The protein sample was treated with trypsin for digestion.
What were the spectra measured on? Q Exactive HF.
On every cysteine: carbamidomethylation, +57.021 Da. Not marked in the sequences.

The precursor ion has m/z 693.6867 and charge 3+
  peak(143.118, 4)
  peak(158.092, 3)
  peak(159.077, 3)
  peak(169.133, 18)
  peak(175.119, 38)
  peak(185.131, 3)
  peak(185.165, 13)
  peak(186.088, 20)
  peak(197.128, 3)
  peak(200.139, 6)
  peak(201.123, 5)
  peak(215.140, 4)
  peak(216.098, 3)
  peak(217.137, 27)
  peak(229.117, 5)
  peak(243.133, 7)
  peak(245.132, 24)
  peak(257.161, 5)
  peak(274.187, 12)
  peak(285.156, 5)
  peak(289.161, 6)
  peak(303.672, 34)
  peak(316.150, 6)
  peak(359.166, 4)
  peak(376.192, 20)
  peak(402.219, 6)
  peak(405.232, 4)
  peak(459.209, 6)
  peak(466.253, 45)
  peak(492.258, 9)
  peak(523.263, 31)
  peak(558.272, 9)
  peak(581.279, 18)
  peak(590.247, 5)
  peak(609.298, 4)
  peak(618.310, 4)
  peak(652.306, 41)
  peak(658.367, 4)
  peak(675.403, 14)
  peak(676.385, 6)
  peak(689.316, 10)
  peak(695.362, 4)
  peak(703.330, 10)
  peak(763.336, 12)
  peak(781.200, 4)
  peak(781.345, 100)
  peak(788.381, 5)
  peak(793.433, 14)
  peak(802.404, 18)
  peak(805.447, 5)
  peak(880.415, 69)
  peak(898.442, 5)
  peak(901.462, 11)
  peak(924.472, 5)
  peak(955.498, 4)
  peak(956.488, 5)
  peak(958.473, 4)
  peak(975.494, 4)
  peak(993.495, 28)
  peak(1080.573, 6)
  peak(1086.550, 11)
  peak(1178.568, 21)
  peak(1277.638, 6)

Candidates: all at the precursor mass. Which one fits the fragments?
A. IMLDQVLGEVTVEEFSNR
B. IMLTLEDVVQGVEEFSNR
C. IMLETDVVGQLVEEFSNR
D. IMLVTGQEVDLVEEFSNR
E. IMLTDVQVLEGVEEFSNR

Answer: C
b and y ions matched: 8 for A, 8 for B, 16 for C, 10 for D and 8 for E.

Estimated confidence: high, 99%
Ion assignments:
- y1, 175.119
- y2, 289.161
- y3, 376.192
- y4, 523.263
- y5, 652.306
- y6, 781.345
- y7, 880.415
- y8, 993.495
- y10, 1178.568
- y11, 1277.638
- b2, 245.132
- b6, 703.330
- b7, 802.404
- b8, 901.462
- b9, 958.473
- b10, 1086.550
- y1-NH3, 158.092
- y3-NH3, 359.166
- y6-H2O, 763.336
- y8-H2O, 975.494
- y10-NH3^2, 581.279
- y14-NH3^2, 788.381
- a2, 217.137
- internal GQ, 186.088
- internal VE-CO, 201.123
- internal LE-CO, 215.140
- internal VE, 229.117
- internal LE, 243.133
- internal VGQ, 285.156
- internal TDV, 316.150
- internal LETD, 459.209
Probable second peptide in the scan: ALHDNFSIKEGLMTTIHAYTGDQMVLDGPHR (5+, m/z 694.35): y4 466.253, y7 793.433, b8 898.442, y8 924.472